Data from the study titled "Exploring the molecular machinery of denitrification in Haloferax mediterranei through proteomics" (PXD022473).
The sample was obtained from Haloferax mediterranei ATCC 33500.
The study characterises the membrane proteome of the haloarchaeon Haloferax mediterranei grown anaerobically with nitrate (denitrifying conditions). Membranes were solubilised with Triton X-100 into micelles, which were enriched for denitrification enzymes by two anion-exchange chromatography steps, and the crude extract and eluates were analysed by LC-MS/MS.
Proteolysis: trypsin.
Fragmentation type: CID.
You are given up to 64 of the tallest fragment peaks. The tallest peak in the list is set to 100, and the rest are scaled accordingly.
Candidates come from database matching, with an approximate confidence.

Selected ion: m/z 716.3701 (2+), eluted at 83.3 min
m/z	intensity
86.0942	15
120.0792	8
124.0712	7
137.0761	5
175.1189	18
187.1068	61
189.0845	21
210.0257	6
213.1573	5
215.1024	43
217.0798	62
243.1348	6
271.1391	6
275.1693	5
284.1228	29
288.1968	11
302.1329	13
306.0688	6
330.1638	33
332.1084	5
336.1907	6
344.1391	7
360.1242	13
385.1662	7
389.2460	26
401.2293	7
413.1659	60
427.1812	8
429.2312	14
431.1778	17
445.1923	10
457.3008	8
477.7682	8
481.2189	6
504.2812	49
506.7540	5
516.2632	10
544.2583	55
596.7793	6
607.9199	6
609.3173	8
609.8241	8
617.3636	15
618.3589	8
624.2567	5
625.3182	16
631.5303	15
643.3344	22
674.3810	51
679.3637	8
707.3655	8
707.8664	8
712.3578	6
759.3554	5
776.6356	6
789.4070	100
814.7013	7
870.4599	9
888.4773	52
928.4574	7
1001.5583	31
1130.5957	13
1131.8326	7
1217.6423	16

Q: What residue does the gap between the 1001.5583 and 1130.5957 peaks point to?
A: The gap is 129.0374, which matches glutamate (E), residue mass 129.0426.

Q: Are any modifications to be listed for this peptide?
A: No, nothing to report.

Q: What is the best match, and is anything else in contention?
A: DVSELVDGIDTLR - 0.99

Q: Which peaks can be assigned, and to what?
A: 789.41 y7, 217.08 internal SE, 187.11 a2, 413.17 b4-H2O, 544.26 b5, 888.48 y8, 674.38 y6, 504.28 y4, 215.10 b2, 330.16 internal SEL, 1001.56 y9, 284.12 b3-H2O, 389.25 y3, 643.33 b6, 189.08 internal SE-CO, 175.12 y1, 431.18 b4, 1217.64 y11, 625.32 b6-H2O, 86.09 imm(L/I), 617.36 y5, 429.23 internal VSEL, 1130.60 y10, 302.13 b3, 516.26 a5, 870.46 y8-H2O, 707.87 p-NH3^2, 707.37 p-H2O^2, 609.82 y11^2 iso1, 609.32 y11^2, 928.46 b9, 243.13 internal EL, 213.16 internal LV

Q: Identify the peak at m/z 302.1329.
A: m/z 302.1329 = b3; the first 3 residues (DVS), charge 1+.

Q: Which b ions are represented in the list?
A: b2, b3, b4, b5, b6 and b9.